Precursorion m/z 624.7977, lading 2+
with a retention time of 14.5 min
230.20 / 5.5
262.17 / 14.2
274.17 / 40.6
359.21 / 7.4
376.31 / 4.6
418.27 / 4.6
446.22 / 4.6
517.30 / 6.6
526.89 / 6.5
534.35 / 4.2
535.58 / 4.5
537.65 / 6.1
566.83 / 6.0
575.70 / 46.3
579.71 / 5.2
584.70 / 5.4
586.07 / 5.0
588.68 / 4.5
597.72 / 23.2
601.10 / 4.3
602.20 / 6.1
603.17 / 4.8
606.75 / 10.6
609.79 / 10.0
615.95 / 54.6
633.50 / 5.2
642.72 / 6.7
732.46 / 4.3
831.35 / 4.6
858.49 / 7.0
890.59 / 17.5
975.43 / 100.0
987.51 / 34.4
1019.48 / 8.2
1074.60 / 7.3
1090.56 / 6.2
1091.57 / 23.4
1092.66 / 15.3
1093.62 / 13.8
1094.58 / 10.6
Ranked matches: {"[+229.1629]-ENEEEDVR": "85%", "something unlisted": "15%"}
Modifications: a TMT 6/10/11-plex tag on the N-terminus | Formula: C47[13C]4H82N13[15N]O22 | Error: -1.9 ppm | Matched intensity: 42% | Source protein: Isoform 2 of Pericentriolar material 1 protein (Pcm1, Q9R0L6-2) | Species: Mus musculus | Observed mass: 1247.581 Da
Peak identities:
| m/z | ion |
|---|---|
| 274.17 | y2 |
| 890.59 | y7 |
| 359.21 | b1 |
| 602.20 | b3 |
| 975.43 | b6 |
| 1074.60 | b7 |
| 615.95 | precursor-H2O++ |

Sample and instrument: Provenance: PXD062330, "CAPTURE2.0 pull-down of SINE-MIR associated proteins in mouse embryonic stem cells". Organism of origin: Mus musculus. CAPTURE2.0 biotin pull-down eluates digested on S-Trap micro columns, TMTsixplex labelled and pooled; nanoLC on ACQUITY BEH C18 column coupled to Orbitrap Eclipse Tribrid, LC-MS/MS. Experimental condition: strain: embryonic stem cells; material: cells; extract: CAPTURE2.0 biotin pull-down (biotinylated dCas9 with MIR-targeting sgRNAs). For digestion, trypsin was used. Precursors were fragmented using CID; instrument: Orbitrap Eclipse. The fragment scans are low resolution (about ±0.5 m/z).